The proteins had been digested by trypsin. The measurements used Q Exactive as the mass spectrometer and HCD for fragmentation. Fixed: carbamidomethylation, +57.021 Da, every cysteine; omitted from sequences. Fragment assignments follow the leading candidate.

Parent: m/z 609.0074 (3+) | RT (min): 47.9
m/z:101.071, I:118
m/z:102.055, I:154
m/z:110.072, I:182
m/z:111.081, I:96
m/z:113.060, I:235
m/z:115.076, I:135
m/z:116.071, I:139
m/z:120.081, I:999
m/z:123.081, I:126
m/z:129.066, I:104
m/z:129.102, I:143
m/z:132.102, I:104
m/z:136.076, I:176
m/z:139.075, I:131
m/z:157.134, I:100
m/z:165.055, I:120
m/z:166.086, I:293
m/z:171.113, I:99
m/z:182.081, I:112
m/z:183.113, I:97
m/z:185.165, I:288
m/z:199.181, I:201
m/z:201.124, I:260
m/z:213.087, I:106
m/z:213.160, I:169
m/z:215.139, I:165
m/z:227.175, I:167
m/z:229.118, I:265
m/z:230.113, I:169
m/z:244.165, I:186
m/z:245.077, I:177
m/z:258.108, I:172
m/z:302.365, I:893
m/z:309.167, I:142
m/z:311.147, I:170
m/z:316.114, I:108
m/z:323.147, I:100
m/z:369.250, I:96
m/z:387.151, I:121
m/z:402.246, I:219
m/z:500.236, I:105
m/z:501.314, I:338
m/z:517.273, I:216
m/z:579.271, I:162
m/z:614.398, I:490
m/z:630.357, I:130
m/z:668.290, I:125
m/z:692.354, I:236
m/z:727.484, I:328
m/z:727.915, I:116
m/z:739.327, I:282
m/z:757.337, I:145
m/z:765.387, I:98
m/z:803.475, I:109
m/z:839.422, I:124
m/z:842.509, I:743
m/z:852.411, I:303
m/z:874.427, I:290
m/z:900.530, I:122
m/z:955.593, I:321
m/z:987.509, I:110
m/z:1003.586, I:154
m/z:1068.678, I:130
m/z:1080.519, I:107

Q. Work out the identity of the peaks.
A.
244.17  y2
501.31  y4
614.40  y5
727.48  y6
842.51  y7
955.59  y8
1068.68  y9
727.92  y13++
258.11  b2
757.34  b7
129.10  y1-H2O
668.29  b6-H2O
739.33  b7-H2O
852.41  b8-H2O
1080.52  b10-H2O
101.07  a1
230.11  a2
316.11  DEA internal
369.25  AALI internal
387.15  DEAA internal
102.06  imm(E)

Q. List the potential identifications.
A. QELDEAALIDILTRPK (0.99)

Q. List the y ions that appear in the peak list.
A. y2, y4, y5, y6, y7, y8, y9 and y13.